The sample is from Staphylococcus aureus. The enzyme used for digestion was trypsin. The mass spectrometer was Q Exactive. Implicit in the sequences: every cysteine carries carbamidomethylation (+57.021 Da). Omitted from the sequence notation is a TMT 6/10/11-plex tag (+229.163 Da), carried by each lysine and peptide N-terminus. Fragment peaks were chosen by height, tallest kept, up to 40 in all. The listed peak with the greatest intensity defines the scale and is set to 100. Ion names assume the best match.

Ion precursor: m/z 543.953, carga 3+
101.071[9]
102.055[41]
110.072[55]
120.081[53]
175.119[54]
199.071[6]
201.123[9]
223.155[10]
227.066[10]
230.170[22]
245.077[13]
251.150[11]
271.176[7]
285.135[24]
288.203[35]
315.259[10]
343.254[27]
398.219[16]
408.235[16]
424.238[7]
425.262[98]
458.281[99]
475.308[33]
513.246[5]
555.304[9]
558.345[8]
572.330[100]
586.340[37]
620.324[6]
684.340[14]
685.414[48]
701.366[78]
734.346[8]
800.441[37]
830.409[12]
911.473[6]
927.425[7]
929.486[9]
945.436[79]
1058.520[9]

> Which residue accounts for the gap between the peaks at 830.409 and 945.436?
Difference 115.027, in line with aspartate (D) (residue mass 115.027).

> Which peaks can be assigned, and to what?
| m/z | ion |
|---|---|
| 101.071 | imm. Q |
| 102.055 | imm. E |
| 110.072 | imm. H |
| 120.081 | imm. F |
| 175.119 | y1 |
| 223.155 | internal-HI-CO |
| 227.066 | internal-DE-H2O |
| 230.170 | intact tag |
| 245.077 | internal-DE |
| 251.150 | internal-HI |
| 271.176 | y2-NH3 |
| 285.135 | internal-FH |
| 288.203 | y2 |
| 315.259 | a1 |
| 343.254 | b1 |
| 398.219 | internal-LFH |
| 408.235 | y3-NH3 |
| 425.262 | y3 |
| 458.281 | b2 |
| 513.246 | internal-DLFH |
| 555.304 | y4-NH3 |
| 558.345 | a3 |
| 572.330 | y4 |
| 586.340 | b3 |
| 684.340 | b4-NH3 |
| 685.414 | y5 |
| 701.366 | b4 |
| 800.441 | y6 |
| 830.409 | b5 |
| 911.473 | y7-H2O |
| 927.425 | b6-H2O |
| 929.486 | y7 |
| 945.436 | b6 |
| 1058.520 | b7 |

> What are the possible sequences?
LDQDEDLFHIR
Confidence in the match: 99%

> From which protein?
DNA mismatch repair protein MutL (mutL, P65491), residues 81 to 91.